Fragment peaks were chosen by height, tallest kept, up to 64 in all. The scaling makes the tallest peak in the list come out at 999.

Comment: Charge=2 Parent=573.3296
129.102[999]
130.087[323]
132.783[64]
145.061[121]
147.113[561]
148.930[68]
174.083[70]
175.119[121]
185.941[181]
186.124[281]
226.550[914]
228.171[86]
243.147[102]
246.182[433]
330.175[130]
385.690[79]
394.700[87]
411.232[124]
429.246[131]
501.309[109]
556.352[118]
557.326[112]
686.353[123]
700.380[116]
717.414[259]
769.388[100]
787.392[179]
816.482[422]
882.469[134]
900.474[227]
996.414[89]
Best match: SGGKVQETIVK
Assignment confidence: 99%
PTMs: none; Chemical formula: C49H88N14O17; Calculated mass: 1144.6452 Da; Matched intensity: 73%; Cleavages seen: 7 of 10; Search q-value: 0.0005; Source protein: Glucose-methanol-choline oxidoreductase N-terminal domain-containing protein (FOMPIDRAFT_1030775, S8FNA5); Position in protein: 252-262; Peptide ends: one end was not made by the enzyme; Residues whose order the peaks leave open: S1-G2, G3-K4, Q6-E7
Matched peaks: 129.102 = y1-H2O, 130.087 = y1-NH3, 145.061 = b2, 147.113 = y1, 186.124 = internal-GK, 228.171 = y2-H2O, 243.147 = internal-GGK, 246.182 = y2, 330.175 = b4, 385.690 = b8-NH3++, 411.232 = b5-H2O, 429.246 = b5, 501.309 = y9++, 686.353 = b7, 700.380 = y6-NH3, 717.414 = y6, 769.388 = b8-H2O, 787.392 = b8, 816.482 = y7, 882.469 = b9-H2O, 900.474 = b9

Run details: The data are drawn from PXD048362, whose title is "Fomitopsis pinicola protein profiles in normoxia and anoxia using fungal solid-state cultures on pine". Sample source (organism): Fomitopsis pinicola. Protease used: trypsin. Data acquired on Orbitrap Exploris 480.